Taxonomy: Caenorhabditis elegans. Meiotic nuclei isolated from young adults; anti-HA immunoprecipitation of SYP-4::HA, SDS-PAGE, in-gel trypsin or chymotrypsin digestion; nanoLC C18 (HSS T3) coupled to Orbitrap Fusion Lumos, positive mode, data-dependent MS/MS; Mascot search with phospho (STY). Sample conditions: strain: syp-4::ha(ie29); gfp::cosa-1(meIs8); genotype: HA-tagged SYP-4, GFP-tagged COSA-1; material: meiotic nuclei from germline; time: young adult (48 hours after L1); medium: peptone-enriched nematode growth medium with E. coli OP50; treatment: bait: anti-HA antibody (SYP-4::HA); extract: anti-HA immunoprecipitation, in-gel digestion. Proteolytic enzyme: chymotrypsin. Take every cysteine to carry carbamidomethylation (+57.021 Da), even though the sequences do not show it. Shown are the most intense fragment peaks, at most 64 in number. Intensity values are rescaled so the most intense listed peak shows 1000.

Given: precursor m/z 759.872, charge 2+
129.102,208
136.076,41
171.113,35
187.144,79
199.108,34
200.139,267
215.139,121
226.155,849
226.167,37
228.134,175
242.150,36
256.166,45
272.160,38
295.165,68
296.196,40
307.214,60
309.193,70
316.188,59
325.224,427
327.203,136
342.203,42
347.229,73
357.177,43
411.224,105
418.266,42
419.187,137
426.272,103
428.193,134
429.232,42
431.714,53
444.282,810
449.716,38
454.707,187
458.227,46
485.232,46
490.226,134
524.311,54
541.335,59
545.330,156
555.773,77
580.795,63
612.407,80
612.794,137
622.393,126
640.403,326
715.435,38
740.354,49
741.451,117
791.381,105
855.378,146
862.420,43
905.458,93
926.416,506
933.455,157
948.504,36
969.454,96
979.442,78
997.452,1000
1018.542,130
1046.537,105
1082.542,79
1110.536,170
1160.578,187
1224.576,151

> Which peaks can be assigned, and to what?
295.165  y2
740.354  b6
855.378  b7
428.193  b7++
926.416  b8
997.452  b9
1110.536  b10
555.773  b10++
1224.576  b11
612.794  b11++
791.381  b7-CH4SO
419.187  b7-H2O++
862.420  b8-CH4SO
454.707  b8-H2O++
933.455  b9-CH4SO
979.442  b9-H2O
490.226  b9-H2O++
1046.537  b10-CH4SO
1160.578  b11-CH4SO
969.454  a9
1082.542  a10
256.166  AAI internal
357.177  VADA internal
136.076  immonium Y

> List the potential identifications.
#1 EM(ox)HRVADAAINIY | 99%

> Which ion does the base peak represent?
The peak at m/z 997.452 belongs to b9, i.e. the first 9 residues (EMHRVADAA), charge 1+.

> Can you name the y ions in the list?
y2.

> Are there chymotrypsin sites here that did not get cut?
Zero.